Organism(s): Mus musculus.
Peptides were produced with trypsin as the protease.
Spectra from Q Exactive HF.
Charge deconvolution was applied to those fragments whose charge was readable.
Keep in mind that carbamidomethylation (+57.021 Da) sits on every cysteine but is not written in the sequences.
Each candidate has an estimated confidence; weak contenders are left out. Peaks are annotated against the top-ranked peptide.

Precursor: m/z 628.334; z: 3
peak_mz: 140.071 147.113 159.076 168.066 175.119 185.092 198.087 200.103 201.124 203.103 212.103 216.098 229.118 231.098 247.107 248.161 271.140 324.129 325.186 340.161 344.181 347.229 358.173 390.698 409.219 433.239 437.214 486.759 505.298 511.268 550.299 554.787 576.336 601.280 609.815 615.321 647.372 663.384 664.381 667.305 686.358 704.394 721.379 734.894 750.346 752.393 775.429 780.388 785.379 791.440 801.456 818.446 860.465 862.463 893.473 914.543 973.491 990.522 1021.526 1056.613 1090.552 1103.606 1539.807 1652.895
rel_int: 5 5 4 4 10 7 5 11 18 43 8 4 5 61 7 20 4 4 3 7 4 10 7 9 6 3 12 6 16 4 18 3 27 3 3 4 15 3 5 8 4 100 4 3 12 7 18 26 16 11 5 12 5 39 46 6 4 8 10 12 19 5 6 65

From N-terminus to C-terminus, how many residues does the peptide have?
It contains 19 residues.

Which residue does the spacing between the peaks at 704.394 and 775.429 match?
Observed 71.035, residue mass 71.037, matched to alanine (A).

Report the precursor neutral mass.
1881.980 Da; that is (m/z − 1.00728) times 3.

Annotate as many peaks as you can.
704.394 y8, 1652.895 y17, 231.098 b2, 893.473 b8, 203.103 a2, 862.463 y10, 576.336 y6, 780.388 b7, 248.161 y2, 1090.552 b10-18, 201.124 y4-17(2+), 775.429 y9, 505.298 y5, 647.372 y7, 437.214 LADH internal, 818.446 y17-17(2+), 200.103 AGA internal, 347.229 y3, 1021.526 b9, 390.698 b7(2+), 667.305 b6, 990.522 y11, 752.393 a7, 1539.807 y16, 486.759 y11-18(2+), 1103.606 y12, 147.113 y1, 198.087 QS-18 internal, 511.268 b9(2+), 216.098 QS internal, 324.129 ADH internal, 159.076 SA internal, 973.491 y11-17, 271.140 AGAA internal, 344.181 b3, 734.894 y15(2+), 609.815 b12-18(2+), 554.787 b10(2+)

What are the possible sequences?
TELADHLIQSAGAASAVTK - confident, 99%

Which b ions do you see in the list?
b2, b3, b6, b7, b8, b9 and b10.

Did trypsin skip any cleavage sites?
There are none.

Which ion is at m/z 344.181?
You are looking at b3 at m/z 344.181, which corresponds to the first 3 residues (TEL), charge 1+.